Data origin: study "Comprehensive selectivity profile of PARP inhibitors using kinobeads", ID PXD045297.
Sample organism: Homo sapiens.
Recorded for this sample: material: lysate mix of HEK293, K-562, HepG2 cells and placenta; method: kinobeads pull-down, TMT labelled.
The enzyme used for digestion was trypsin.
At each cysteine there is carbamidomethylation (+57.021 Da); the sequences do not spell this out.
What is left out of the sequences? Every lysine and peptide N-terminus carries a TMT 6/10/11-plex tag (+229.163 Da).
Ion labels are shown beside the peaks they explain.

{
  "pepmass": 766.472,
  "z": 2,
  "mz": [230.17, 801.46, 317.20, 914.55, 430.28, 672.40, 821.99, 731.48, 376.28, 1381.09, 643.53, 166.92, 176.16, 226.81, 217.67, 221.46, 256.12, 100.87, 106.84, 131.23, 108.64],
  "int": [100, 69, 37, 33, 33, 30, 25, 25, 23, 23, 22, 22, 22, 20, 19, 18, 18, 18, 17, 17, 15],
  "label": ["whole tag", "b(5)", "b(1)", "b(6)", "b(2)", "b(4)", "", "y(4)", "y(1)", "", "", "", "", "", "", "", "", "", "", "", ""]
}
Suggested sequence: SILEELLEK (almost certain, 99%)
Modifications: only the fixed ones
Calculated monoisotopic mass: 1530.9275 Da
Bonds covered: 6 of 8
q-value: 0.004
Species: Homo sapiens
Measured neutral mass: 1530.929 Da
Order not fixed by the main ion series: L3-E4, L7-E8